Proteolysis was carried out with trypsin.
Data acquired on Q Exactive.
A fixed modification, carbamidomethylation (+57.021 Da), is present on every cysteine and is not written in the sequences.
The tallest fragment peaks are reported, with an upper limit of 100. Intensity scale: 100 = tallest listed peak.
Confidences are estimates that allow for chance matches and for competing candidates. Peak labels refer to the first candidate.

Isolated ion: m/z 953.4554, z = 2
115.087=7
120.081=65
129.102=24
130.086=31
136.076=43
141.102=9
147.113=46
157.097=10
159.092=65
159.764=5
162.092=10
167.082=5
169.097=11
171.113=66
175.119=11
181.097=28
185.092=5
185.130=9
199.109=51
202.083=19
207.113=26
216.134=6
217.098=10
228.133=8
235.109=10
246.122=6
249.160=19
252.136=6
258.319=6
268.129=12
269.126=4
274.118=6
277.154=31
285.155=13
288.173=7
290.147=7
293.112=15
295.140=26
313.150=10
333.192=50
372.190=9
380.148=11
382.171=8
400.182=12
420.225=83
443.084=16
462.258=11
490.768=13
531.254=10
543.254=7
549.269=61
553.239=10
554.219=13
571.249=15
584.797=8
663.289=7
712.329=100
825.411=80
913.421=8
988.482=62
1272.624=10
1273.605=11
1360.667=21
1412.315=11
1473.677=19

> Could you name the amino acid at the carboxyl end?
K, lysine.

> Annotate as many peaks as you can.
120.081 -> imm. F; 129.102 -> y(1)-H2O; 130.086 -> y(1)-NH3; 136.076 -> imm. Y; 147.113 -> y(1); 157.097 -> int(SP-CO); 159.092 -> imm. W; 167.082 -> int(SP-H2O); 171.113 -> int(PT-CO); 181.097 -> int(PT-H2O); 185.092 -> int(SP); 199.109 -> int(PT); 202.083 -> int(NS); 207.113 -> a(2); 217.098 -> b(2)-H2O; 228.133 -> int(NI); 235.109 -> b(2); 246.122 -> int(SW-CO); 249.160 -> int(IY-CO); 274.118 -> int(SW); 277.154 -> int(IY); 285.155 -> int(GNI); 293.112 -> int(YE); 295.140 -> int(PTN-H2O); 313.150 -> int(PTN); 333.192 -> y(2); 372.190 -> int(SGNI); 380.148 -> int(YES); 400.182 -> int(SPTN); 420.225 -> y(3); 531.254 -> y(4)-H2O; 549.269 -> y(4); 571.249 -> int(PTNSGN); 712.329 -> y(5); 825.411 -> y(6); 988.482 -> y(7); 1272.624 -> y(10); 1473.677 -> y(12)

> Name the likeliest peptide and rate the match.
  FSPTNSGNIYLYESWK: confident

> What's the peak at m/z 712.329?
The peak at m/z 712.329 is the ion y(5), which here means the last 5 residues (YESWK), charge 1+.

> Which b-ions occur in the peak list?
b2.

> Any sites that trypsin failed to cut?
No.

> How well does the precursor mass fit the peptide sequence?
By calculation the m/z is 953.4545, which means an error of +0.9 ppm.